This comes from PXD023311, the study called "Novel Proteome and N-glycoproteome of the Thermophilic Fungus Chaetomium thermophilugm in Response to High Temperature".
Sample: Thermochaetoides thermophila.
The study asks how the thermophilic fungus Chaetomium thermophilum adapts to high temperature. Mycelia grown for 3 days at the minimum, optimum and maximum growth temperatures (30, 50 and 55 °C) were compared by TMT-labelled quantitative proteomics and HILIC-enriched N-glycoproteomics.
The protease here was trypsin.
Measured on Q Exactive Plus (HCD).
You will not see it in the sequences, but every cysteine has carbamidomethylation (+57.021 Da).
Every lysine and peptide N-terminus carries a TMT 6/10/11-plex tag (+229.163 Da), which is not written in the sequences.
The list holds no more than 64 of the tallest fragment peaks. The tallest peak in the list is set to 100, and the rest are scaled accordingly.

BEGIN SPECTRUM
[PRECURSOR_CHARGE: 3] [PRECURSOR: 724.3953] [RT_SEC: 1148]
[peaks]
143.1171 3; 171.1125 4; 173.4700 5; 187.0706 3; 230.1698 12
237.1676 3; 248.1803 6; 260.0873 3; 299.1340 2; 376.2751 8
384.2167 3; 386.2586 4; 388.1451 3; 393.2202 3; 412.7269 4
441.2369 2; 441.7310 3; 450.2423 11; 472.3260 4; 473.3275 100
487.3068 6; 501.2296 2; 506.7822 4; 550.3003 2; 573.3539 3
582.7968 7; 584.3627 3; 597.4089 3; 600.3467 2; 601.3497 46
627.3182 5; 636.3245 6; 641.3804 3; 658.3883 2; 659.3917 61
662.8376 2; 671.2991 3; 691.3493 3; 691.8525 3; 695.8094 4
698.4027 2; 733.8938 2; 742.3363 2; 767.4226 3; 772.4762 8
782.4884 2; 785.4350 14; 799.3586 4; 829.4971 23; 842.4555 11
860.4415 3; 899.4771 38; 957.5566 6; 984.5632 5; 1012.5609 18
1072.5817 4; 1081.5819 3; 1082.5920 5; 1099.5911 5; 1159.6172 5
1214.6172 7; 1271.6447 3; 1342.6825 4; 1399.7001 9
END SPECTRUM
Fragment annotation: {"y1": 376.2751, "y2": 473.3275, "y2(2+)": 237.1676, "y4": 659.3917, "y5": 772.4762, "y6": 829.4971, "y8": 957.5566, "y9": 1072.5817, "y10": 1159.6172, "b2": 386.2586, "b3": 487.3068, "b4": 601.3497, "b5": 698.4027, "b6": 785.4350, "b7": 842.4555, "b8": 899.4771, "b9": 1012.5609, "b10": 1099.5911, "b11": 1214.6172, "b12": 1271.6447, "b13": 1342.6825, "b14": 1399.7001, "y3-H2O": 584.3627, "y4-H2O": 641.3804, "b6-H2O": 767.4226, "b10-H2O": 1081.5819, "a4": 573.3539, "a9": 984.5632, "GL-CO internal": 143.1171, "GL internal": 171.1125, "GE internal": 187.0706, "SDG internal": 260.0873, "NPS internal": 299.1340, "tag ion": 230.1698}
Likeliest peptide: GVTNPSGGLSDGAGLGEPK
How sure: confident, 99%
Other contenders: none close
PTMs: only the fixed ones | Molecular formula: C87[13C]8H157N23[15N]2O32 | Calculated monoisotopic mass: 2170.1636 Da | Share of listed intensity explained: 80% | Cleavages seen: 16 of 18 | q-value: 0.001 | Taxon: Chaetomium thermophilum | Termini: one end was not made by the enzyme